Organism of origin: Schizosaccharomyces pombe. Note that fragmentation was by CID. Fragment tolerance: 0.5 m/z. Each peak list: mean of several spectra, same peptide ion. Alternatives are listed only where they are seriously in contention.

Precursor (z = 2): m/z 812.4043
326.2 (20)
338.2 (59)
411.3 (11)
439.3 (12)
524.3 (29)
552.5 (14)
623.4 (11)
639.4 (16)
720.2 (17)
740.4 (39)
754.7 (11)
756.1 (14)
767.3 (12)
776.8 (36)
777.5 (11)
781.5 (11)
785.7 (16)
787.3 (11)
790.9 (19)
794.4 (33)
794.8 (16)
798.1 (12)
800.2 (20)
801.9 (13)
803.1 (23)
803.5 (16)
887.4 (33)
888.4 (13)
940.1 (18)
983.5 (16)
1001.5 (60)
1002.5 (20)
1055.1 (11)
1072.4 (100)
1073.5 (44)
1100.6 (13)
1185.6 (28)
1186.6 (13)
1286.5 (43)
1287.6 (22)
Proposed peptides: {"LPDLIANFTDADYR": "99%"}
Intensity explained: 62% | Species: Schizosaccharomyces pombe | Residues whose order the peaks leave open: P2-D3, A11-D12, Y13-R14
Assigned peaks:
- b3, 326.2
- y2, 338.2
- a4, 411.3
- b4, 439.3
- y4, 524.3
- b5, 552.5
- b6, 623.4
- y5, 639.4
- y6, 740.4
- y13++, 756.1
- parent-H2O++, 803.5
- y7, 887.4
- y7 isotope, 888.4
- y8-H2O, 983.5
- y8, 1001.5
- y8 isotope, 1002.5
- y9, 1072.4
- y9 isotope, 1073.5
- b10, 1100.6
- y10, 1185.6
- y10 isotope, 1186.6